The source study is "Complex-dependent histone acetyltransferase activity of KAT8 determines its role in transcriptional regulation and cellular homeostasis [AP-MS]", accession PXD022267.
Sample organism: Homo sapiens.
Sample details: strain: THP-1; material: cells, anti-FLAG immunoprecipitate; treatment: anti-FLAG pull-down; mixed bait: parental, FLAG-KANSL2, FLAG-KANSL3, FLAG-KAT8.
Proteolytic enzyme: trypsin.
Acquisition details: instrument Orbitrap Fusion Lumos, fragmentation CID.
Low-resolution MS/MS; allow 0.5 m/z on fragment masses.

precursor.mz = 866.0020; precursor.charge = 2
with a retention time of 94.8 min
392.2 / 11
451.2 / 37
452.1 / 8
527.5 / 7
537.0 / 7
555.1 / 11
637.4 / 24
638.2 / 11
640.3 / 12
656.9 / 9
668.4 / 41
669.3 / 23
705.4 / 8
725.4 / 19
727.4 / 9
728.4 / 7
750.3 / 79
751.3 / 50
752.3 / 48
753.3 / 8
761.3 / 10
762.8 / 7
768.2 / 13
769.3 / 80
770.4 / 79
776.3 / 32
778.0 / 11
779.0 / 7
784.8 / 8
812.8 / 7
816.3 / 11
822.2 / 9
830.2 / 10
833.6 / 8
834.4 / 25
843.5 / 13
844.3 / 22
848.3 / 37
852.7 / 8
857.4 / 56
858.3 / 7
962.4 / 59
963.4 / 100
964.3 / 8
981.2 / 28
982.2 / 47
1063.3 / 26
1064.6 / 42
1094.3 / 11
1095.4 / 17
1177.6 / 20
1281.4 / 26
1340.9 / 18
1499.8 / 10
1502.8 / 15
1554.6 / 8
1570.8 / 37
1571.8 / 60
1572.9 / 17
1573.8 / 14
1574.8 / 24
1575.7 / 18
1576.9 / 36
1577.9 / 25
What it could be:
1. (tmtpro)-SYLTPDLWK(tmtpro) [0.99]
Modifications: a TMTpro tag on the N-terminus and a TMTpro tag on K9; Chemical formula: C70[13C]14H129N13[15N]4O21; Calculated mass: 1729.9900 Da; Error: -0.3 ppm; Organism: Homo sapiens; Measured neutral mass: 1729.989 Da; Specificity: one end was not made by the enzyme; Stretches of unproven order: P5-D6
Peak assignments:
451.2  y_1
637.4  y_2
750.3  y_3
962.4  y_5
1063.3  y_6
392.2  b_1
555.1  b_2
668.4  b_3
769.3  b_4
981.2  b_6
1094.3  b_7
537.0  b_2-H2O
963.4  b_6-H2O
640.3  a_3
848.3  b_5-H2O or y_4-NH3
452.1  y_1 M+1
638.2  y_2 M+1
669.3  b_3 M+1
751.3  y_3 M+1
964.3  b_6-H2O M+1